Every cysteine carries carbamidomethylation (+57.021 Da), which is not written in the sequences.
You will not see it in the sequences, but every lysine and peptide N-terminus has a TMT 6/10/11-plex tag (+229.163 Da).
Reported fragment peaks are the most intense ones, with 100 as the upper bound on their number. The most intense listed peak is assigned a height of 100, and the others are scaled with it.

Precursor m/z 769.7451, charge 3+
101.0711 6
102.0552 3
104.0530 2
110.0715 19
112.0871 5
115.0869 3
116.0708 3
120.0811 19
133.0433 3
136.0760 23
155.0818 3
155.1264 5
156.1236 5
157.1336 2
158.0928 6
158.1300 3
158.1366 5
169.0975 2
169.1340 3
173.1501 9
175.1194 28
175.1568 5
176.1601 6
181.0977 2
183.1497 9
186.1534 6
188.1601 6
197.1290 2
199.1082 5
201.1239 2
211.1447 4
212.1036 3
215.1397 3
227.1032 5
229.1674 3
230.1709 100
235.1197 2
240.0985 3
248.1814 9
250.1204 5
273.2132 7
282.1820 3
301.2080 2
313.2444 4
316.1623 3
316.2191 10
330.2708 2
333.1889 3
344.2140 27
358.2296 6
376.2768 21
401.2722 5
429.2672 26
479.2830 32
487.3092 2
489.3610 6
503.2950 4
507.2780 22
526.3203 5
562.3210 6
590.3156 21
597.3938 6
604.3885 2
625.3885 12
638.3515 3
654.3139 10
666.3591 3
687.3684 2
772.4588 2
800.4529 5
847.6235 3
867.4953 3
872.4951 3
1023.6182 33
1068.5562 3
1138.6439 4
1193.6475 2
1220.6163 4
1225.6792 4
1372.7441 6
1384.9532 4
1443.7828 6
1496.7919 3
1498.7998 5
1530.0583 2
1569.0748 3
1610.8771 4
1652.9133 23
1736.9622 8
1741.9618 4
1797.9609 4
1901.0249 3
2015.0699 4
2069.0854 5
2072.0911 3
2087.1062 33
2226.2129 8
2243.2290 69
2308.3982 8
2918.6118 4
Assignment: NYM[Oxidation]PLAFSDKYGLGTR [0.99]
Mods: oxidation on M3 | Monoisotopic mass: 2306.2135 Da | Intensity explained: 46% | Bonds covered: 12 of 15 | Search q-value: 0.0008 | Protein match: Dynactin subunit 4 (DCTN4, Q9UJW0) | Stretches of unproven order: P4-L5, G12-L13, G14-T15
Annotated peaks: [(104.0530, "imm. M"), (112.0871, "imm. R-17"), (120.0811, "imm. F"), (136.0760, "imm. Y"), (158.0928, "y1-17"), (175.1194, "y1"), (230.1709, "intact tag"), (282.1820, "int PLA"), (316.1623, "y3-17"), (316.2191, "a1"), (333.1889, "y3"), (344.2140, "b1"), (479.2830, "a2"), (503.2950, "y5"), (507.2780, "b2"), (590.3156, "b3-64"), (654.3139, "b3"), (666.3591, "y6"), (687.3684, "b4-64"), (800.4529, "b5-64"), (1023.6182, "y7"), (1138.6439, "y8"), (1220.6163, "b9-64"), (1225.6792, "y9"), (1372.7441, "y10"), (1443.7828, "y11"), (1736.9622, "y14-64"), (1797.9609, "b12-64")]

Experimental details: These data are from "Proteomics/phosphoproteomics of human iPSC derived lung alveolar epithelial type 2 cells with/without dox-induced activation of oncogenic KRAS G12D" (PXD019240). Sampled organism(s): Homo sapiens. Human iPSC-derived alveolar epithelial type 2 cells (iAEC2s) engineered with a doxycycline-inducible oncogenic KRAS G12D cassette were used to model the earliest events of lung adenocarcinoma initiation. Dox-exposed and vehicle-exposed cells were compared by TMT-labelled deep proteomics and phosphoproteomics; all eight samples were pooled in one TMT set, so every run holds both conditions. The peptides result from digestion with trypsin. Source instrument: Q Exactive HF-X. Fragment m/z values are singly charged equivalents where a charge could be assigned, and as recorded otherwise.